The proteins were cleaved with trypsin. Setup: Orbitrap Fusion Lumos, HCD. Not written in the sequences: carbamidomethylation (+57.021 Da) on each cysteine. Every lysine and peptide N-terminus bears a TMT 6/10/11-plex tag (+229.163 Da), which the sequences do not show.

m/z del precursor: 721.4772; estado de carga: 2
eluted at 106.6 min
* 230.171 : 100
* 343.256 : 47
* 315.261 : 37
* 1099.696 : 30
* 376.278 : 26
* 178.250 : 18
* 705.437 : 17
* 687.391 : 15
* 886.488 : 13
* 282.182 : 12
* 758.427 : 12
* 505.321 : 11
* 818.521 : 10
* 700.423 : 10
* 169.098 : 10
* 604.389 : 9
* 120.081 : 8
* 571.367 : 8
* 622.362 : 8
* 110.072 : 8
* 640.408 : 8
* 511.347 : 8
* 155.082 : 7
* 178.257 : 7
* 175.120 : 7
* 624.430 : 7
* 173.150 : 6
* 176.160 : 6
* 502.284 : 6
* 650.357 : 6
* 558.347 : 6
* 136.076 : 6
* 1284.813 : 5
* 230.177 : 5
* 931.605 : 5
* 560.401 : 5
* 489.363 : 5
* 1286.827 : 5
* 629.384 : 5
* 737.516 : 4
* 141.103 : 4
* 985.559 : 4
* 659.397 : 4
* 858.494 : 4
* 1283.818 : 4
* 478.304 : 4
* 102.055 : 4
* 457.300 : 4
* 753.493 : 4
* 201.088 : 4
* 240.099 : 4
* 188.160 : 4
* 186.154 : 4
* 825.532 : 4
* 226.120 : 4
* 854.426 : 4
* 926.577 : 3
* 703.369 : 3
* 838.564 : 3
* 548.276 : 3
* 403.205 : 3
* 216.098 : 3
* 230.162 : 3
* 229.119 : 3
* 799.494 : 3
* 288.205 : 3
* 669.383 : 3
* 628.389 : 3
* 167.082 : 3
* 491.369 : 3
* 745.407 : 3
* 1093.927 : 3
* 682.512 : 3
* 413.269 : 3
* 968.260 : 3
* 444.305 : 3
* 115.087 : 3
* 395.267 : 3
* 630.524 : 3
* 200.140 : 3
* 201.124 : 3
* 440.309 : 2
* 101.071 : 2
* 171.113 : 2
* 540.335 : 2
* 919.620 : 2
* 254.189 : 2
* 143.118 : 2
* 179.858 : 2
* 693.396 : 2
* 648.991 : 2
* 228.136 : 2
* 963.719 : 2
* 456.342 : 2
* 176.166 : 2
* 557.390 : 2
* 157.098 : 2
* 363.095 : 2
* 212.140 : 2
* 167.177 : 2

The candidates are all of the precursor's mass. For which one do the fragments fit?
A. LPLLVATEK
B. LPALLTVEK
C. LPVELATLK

B = LPALLTVEK. Matched b and y ions stand at 5 for A, 13 for B and 5 for C.

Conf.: high
Ion assignments: {"102.055": "imm(E)", "230.171": "whole tag", "282.182": "int. PAL", "315.261": "a1", "343.256": "b1", "376.278": "y1", "395.267": "int. PALL", "440.309": "b2", "457.300": "y6-18(2+)", "505.321": "y2", "511.347": "b3", "604.389": "y3", "624.430": "b4", "705.437": "y4", "737.516": "b5", "818.521": "y5", "838.564": "b6", "919.620": "b7-18", "931.605": "y6", "1099.696": "y8"}